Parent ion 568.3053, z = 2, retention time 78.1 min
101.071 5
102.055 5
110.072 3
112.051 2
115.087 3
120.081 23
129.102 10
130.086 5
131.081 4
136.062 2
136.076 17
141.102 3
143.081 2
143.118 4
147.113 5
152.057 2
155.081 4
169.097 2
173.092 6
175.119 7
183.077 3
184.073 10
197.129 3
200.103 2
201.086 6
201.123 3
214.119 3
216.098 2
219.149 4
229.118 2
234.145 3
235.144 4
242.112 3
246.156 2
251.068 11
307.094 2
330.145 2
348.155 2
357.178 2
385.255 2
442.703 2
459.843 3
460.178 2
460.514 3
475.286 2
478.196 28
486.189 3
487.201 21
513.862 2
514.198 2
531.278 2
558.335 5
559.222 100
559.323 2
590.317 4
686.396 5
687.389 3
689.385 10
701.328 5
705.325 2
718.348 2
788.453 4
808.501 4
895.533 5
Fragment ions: 101.071 = imm Q; 102.055 = a1; 120.081 = imm F; 129.102 = y1-H2O; 130.086 = y1-NH3; 147.113 = y1; 173.092 = a2; 183.077 = b2-H2O; 201.086 = b2; 234.145 = y2; 330.145 = b3-H2O; 348.155 = b3; 475.286 = y4; 590.317 = y5; 689.385 = y6; 788.453 = y7
Top candidate: EAFVVDLQSK (very strong)
Modified residues: none
Molecular formula: C51H82N12O17
Monoisotopic mass: 1134.5921 Da
Intensity explained: 23%
Bond coverage: 7 of 9
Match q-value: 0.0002
Protein match: Uncharacterized protein (D9Q98_008034, A0A9D4THZ1)
Taxon: Chlorella vulgaris

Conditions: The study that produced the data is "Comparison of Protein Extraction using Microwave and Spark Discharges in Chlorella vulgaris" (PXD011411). The sample material stems from Chlorella vulgaris. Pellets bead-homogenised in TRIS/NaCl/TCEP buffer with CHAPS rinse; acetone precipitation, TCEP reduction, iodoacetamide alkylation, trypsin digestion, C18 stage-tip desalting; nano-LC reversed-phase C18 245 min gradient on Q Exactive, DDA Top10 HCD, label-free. Peptides were generated by digestion with trypsin. Precursors were fragmented using HCD; instrument: Q Exactive.